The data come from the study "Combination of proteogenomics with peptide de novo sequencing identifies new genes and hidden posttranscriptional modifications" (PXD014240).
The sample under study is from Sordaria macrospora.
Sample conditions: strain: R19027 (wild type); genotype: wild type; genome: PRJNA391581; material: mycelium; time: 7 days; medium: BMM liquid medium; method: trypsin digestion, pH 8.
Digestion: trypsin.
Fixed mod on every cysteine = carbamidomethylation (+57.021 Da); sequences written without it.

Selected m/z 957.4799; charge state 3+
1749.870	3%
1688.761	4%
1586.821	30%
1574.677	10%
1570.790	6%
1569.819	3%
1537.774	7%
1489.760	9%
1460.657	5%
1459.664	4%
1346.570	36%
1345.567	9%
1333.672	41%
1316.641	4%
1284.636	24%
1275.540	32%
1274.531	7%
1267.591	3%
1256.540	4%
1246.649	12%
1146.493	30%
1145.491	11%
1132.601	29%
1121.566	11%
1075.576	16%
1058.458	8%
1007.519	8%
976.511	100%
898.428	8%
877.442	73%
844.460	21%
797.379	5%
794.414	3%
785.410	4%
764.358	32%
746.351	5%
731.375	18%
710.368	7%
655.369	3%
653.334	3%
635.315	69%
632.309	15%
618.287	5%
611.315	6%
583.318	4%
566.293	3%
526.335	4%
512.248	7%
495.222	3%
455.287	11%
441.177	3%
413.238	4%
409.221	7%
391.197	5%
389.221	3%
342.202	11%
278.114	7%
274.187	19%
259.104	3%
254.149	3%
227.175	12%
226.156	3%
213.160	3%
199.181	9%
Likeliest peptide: SKEMGVVIYNYPGVSNGVVLEPEAYR - highly likely, 90%
Chemical formula: C129H200N32O40S
Mass error: -4.9 ppm
Bond coverage: 16 of 25
Protein's organism: Sordaria macrospora
Precursor neutral mass: 2869.418 Da
Order not shown by the fragments: S1-V6, G13-V14, P22-E23, A24-R26
Ion assignments:
1749.870	3% "y16"
1688.761	4% "unknown"
1586.821	30% "y15"
1574.677	10% "unknown"
1570.790	6% "unknown"
1569.819	3% "unknown"
1537.774	7% "b14"
1489.760	9% "y14"
1460.657	5% "unknown"
1459.664	4% "unknown"
1346.570	36% "unknown"
1345.567	9% "unknown"
1333.672	41% "y12"
1316.641	4% "y12-17"
1284.636	24% "b11"
1275.540	32% "unknown"
1274.531	7% "unknown"
1267.591	3% "b11-17"
1256.540	4% "unknown"
1246.649	12% "y11"
1146.493	30% "unknown"
1145.491	11% "unknown"
1132.601	29% "y10"
1121.566	11% "b10"
1075.576	16% "y9"
1058.458	8% "unknown"
1007.519	8% "b9"
976.511	100% "y8"
898.428	8% "b17^2+"
877.442	73% "y7"
844.460	21% "b8"
797.379	5% "unknown"
794.414	3% "unknown"
785.410	4% "unknown"
764.358	32% "y6"
746.351	5% "y6-18"
731.375	18% "b7"
710.368	7% "unknown"
655.369	3% "unknown"
653.334	3% "unknown"
635.315	69% "y5"
632.309	15% "b6"
618.287	5% "y5-17"
611.315	6% "unknown"
583.318	4% "unknown"
566.293	3% "unknown"
526.335	4% "unknown"
512.248	7% "internal PGVSNG"
495.222	3% "unknown"
455.287	11% "unknown"
441.177	3% "internal YNY"
413.238	4% "unknown"
409.221	7% "y3"
391.197	5% "internal IYN"
389.221	3% "unknown"
342.202	11% "internal VLE"
278.114	7% "internal YN"
274.187	19% "unknown"
259.104	3% "internal SNG"
254.149	3% "internal PGV"
227.175	12% "unknown"
226.156	3% "unknown"
213.160	3% "internal VI"
199.181	9% "unknown"
Probably co-isolated: LLLDLAESCTSSYADVR (2+, m/z 956.97): b2 227.175, y2 274.187, b4 455.287, y7 797.379, y9 1058.458, y10 1145.491, y11 1274.531, y12 1345.567